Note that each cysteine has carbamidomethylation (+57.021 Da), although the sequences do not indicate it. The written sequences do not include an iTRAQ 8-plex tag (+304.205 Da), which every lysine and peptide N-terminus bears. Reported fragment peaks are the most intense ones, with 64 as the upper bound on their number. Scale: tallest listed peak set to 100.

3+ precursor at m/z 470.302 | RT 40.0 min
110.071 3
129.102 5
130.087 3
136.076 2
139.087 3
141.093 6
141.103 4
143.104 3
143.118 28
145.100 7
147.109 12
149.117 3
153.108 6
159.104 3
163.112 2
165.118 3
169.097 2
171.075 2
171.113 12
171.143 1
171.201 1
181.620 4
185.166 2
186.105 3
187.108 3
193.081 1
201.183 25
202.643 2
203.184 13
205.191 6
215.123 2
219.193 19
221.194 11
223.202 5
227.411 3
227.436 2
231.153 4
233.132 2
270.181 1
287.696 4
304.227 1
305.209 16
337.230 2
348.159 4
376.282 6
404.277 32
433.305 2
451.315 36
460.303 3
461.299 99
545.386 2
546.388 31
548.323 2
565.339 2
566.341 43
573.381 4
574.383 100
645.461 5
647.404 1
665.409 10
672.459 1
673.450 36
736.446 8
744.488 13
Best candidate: VGLVAVDK - 50%; VGIVAVDK - 50%
Precursor neutral mass: 1407.884 Da
Peaks accounted for for the first candidate: 143.118 internal GL-CO, 171.113 internal GL, 270.181 internal GLV, 305.209 whole tag, 376.282 a(1), 404.277 b(1), 433.305 a(2), 451.315 y(1), 461.299 b(2), 546.388 a(3), 566.341 y(2), 574.383 b(3), 647.404 y(3)-H2O, 665.409 y(3), 673.450 b(4), 736.446 y(4), 744.488 b(5)

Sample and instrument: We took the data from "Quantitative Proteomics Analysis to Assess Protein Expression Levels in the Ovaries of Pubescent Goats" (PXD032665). Species sampled: Capra hircus. The sample: strain: Anhui white goat; material: ovary; itraq mix: prepubertal and pubertal ovaries. The proteins had been digested by trypsin. Which instrument? Q Exactive HF.